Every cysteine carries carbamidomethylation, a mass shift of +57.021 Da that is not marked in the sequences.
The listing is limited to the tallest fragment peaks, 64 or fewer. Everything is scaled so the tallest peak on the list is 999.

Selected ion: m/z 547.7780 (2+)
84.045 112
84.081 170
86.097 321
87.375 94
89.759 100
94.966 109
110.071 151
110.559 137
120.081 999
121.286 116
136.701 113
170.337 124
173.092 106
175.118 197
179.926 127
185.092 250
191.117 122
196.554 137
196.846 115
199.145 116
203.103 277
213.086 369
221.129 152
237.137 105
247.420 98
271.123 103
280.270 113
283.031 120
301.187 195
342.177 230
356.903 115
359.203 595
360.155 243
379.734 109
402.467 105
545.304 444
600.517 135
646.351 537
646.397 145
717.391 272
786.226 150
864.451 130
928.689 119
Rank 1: ETFATSVPSR
Est. probability: 0.99
Mods: none
Molecular formula: C47H75N13O17
Error: +1.0 ppm
Explained intensity: 56%
Cleavages seen: 6 of 9
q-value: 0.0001
Taxon: Sparus aurata
Precursor neutral mass: 1093.541 Da
Residues whose order the peaks leave open: E1-T2, S6-V7, P8-S9
Peaks accounted for:
84.045 112 imm. E-H2O
84.081 170 none
86.097 321 none
87.375 94 none
89.759 100 none
94.966 109 none
110.071 151 none
110.559 137 none
120.081 999 imm. F
121.286 116 none
136.701 113 none
170.337 124 none
173.092 106 int(AT)
175.118 197 y(1)
179.926 127 none
185.092 250 int(PS)
191.117 122 none
196.554 137 none
196.846 115 none
199.145 116 none
203.103 277 a(2)
213.086 369 b(2)-H2O
221.129 152 none
237.137 105 none
247.420 98 none
271.123 103 none
280.270 113 none
283.031 120 none
301.187 195 none
342.177 230 y(3)-NH3
356.903 115 none
359.203 595 y(3)
360.155 243 b(3)-H2O
379.734 109 none
402.467 105 none
545.304 444 y(5)
600.517 135 none
646.351 537 y(6)
646.397 145 none
717.391 272 y(7)
786.226 150 none
864.451 130 y(8)
928.689 119 none

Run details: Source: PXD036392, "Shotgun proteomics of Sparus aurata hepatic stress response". The biological material was derived from Sparus aurata. Sample conditions: material: liver; trial: net handling; time: 45 days. Digestion was done with trypsin. These spectra were measured on Q Exactive.